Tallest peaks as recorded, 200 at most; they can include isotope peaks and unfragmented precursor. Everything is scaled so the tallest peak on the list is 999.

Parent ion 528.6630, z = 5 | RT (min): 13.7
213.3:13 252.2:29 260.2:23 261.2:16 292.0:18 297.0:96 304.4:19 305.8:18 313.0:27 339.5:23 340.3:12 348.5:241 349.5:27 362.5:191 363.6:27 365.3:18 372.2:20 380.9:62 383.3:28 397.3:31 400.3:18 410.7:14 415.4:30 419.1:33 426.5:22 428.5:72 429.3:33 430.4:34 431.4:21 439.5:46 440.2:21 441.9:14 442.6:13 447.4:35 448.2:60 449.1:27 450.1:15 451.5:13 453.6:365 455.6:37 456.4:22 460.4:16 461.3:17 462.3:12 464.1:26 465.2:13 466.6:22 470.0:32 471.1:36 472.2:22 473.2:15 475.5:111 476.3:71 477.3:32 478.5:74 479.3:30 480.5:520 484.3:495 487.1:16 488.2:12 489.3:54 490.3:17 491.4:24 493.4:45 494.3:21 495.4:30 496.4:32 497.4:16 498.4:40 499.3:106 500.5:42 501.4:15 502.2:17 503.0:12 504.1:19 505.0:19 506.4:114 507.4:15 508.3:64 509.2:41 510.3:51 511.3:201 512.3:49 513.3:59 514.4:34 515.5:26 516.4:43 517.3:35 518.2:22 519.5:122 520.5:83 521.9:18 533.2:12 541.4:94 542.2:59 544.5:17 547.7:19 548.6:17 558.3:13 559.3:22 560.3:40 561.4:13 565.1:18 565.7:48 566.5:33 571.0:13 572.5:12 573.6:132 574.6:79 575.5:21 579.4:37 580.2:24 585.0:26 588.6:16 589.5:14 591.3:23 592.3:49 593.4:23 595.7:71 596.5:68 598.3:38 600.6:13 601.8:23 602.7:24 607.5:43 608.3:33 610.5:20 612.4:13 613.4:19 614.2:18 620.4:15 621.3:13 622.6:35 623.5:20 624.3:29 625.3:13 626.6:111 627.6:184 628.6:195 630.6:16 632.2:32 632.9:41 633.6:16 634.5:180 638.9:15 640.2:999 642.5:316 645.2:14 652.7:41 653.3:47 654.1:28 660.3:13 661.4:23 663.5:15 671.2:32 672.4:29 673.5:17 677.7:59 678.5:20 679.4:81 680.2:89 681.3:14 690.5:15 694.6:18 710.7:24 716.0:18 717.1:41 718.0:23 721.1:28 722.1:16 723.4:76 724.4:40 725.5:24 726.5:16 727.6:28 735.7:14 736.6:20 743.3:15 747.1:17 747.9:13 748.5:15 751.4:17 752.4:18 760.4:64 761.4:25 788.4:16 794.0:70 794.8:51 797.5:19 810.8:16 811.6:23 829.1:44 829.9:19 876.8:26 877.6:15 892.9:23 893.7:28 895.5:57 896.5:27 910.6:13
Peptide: HNMKVLPGMHHPIQMKPADSEKN (confidence 99%)
Mods: none | Formula: C113H183N35O32S3 | Calculated mass: 2638.2931 Da | Mass error: -5.5 ppm | Matched intensity: 15% | Protein match: CUGBP Elav-like family member 1 (CELF1, Q92879) | Protein positions: 80-102 | Protein's organism: Homo sapiens | Cleavage: one end was not made by the enzyme | Residues the ladder does not order: H1-K4, V5-L6, P7-H10, P12-K16, P17-N23
Annotation:
362.5: b6^2
453.6: y12^3
499.3: y13^3
511.3: b4
512.3: b4+i
573.6: b10^2
627.6: b16^3
679.4: y12^2
723.4: b6
724.4: b6+i
760.4: y7
761.4: y7+i

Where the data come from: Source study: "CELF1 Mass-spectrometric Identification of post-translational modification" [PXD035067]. The sample is from Homo sapiens. Conditions of this sample: strain: MCF-10A; material: cells, GFP-CELF1 immunoprecipitate gel band; genotype: overexpression of GFP-tagged wild-type CELF1; extract: chymotrypsin digest. The protease used was chymotrypsin. Mass spectrometer Orbitrap Fusion Lumos, fragmentation CID. Expect fragment mass errors of up to 0.5 m/z.